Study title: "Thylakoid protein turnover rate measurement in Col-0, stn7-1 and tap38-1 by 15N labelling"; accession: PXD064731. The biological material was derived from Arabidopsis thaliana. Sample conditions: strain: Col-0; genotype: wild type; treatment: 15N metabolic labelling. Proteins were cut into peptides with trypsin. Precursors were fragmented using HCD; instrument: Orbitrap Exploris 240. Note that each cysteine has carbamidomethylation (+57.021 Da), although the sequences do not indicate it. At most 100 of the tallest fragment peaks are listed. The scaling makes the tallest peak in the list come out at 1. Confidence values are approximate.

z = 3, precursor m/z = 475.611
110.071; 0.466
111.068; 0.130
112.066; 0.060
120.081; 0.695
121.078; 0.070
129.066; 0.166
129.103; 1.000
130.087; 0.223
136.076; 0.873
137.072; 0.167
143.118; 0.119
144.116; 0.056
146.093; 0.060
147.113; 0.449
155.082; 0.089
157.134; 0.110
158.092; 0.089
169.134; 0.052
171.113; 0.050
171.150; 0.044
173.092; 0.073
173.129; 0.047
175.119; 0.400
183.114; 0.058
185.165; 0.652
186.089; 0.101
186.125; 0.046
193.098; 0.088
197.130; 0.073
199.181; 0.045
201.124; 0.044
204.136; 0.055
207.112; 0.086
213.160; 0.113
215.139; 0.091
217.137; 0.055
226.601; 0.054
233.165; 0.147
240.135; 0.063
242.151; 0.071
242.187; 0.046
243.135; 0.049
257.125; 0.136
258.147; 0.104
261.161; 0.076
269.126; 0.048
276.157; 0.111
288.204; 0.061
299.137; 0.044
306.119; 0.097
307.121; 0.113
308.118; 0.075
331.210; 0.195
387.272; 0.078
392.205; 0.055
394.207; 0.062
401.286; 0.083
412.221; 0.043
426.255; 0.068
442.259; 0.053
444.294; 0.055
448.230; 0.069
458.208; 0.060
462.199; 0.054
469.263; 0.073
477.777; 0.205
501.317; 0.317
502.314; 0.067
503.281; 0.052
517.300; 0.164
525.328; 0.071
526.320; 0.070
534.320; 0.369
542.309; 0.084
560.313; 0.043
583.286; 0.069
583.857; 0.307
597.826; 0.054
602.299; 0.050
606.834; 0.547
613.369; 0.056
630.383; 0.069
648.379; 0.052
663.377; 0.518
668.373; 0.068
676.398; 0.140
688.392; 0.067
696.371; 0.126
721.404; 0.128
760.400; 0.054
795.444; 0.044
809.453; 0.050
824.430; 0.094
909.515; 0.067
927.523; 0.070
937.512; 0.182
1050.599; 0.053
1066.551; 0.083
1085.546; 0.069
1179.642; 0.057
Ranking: {"VIERPEAIQLEK": "99%"}
Molecular formula: C63H109N17O20
Bond coverage: 8 of 11
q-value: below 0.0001
Order taken from the database: P5-A7, Q9-L10
Peak annotations: 147.113 [y1]; 276.157 [y2]; 517.300 [y4]; 630.383 [y5]; 927.523 [y8]; 542.309 [y9++]; 606.834 [y10++]; 663.377 [y11++]; 213.160 [b2]; 795.444 [b7]; 129.103 [y1-H2O]; 130.087 [y1-NH3]; 258.147 [y2-H2O]; 909.515 [y8-H2O]; 597.826 [y10-H2O++]; 185.165 [a2]